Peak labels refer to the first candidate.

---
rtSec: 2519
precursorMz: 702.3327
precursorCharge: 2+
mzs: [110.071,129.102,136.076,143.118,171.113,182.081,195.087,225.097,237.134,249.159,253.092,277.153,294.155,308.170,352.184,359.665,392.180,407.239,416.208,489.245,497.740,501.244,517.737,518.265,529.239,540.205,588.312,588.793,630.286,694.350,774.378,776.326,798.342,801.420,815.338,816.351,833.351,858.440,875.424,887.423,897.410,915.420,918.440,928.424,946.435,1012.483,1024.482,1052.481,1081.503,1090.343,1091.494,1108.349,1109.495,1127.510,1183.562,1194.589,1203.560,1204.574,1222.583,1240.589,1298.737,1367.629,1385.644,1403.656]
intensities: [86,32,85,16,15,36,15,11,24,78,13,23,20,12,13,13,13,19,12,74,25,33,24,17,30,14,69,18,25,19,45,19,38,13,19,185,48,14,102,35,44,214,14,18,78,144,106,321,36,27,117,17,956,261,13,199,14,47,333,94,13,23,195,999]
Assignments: {"Y immonium": 136.08, "int(GI-CO)": 143.12, "int(GI)": 171.11, "y1": 182.08, "a2": 249.16, "b2": 277.15, "y3": 352.18, "a9": 1024.48, "b9": 1052.48, "a10": 1081.50, "b10-H2O": 1091.49, "b10": 1109.50, "y10": 1127.51, "a11": 1194.59, "b11-H2O": 1204.57, "b11": 1222.58, "y11": 1240.59, "p": 1403.66}
Possible identities:
#1 YLPEAFMEAGIY, high
Theoretical neutral mass: 1402.6479 Da | Precursor error: +2.1 ppm | Bond coverage: 5 of 11 | Protein: Protein tyrosine phosphatase domain-containing protein 1 (PTPDC1, A2A3K4) | Location: 142-153 | Protein's organism: Homo sapiens | Precursor neutral mass: 1402.651 Da | Order not fixed by the main ion series: P3-A9

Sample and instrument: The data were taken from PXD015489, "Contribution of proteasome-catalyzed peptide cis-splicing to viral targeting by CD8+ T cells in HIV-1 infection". Source organism: Homo sapiens. Conditions of this sample: strain: C8166; material: T cell line cells; treatment: uninfected; extract: HLA class I-bound peptides (W6/32 immunoprecipitation). No enzymatic digestion preceded the measurement of these peptides. Run on Orbitrap Fusion Lumos.